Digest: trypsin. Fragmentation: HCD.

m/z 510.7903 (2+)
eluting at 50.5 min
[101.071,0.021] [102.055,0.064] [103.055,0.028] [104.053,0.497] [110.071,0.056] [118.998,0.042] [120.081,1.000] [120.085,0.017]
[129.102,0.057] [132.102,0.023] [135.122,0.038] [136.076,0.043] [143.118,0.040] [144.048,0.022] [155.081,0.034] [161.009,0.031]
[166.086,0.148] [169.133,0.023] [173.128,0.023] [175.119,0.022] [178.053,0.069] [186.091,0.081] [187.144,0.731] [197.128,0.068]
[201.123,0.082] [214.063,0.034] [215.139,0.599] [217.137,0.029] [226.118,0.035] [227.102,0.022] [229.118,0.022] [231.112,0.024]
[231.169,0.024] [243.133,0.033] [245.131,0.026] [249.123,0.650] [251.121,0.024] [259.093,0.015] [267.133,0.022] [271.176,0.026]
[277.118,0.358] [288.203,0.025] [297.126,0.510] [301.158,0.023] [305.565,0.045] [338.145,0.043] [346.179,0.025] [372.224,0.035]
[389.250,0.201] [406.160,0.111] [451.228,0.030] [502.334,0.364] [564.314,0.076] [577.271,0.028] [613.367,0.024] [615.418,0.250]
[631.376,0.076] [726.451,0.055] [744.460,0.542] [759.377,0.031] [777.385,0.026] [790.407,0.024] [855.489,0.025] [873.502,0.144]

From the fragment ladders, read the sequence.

The precursor ion (m/z 510.7903, charge 2+) has a neutral mass of 1019.566 Da.

y ladder from the C-terminus, baseline water + proton = 19.018:
y1 132.102: +113.084 = L/I
y2 288.203: +156.101 = R
y3 389.250: +101.047 = T
y4 502.334: +113.084 = L/I
y5 615.418: +113.084 = L/I
y6 744.460: +129.042 = E
y7 873.502: +129.042 = E
Whole peptide (MH+) minus the last y ion: 147.07 = F

b series read N-terminus first; origin at a proton (1.007):
b2 277.118: +276.111 = a gap that fits E + F (order open)
b3 406.160: +129.042 = E

The spectrum is assigned to FEEILTRL, calculated mass 1019.565 Da. Telling L from I takes more than these masses.

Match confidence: almost certain
Explained peaks:
immonium E: 102.055
immonium F: 120.081
y1: 132.102
LT-28 internal: 187.144
LT-18 internal: 197.128
LT internal: 215.139
EI internal: 243.133
a2: 249.123
EE internal: 259.093
y2-17: 271.176
b2: 277.118
y2: 288.203
y3-17: 372.224
y3: 389.250
b3: 406.160
y4: 502.334
y5: 615.418
y6-18: 726.451
y6: 744.460
y7-18: 855.489
y7: 873.502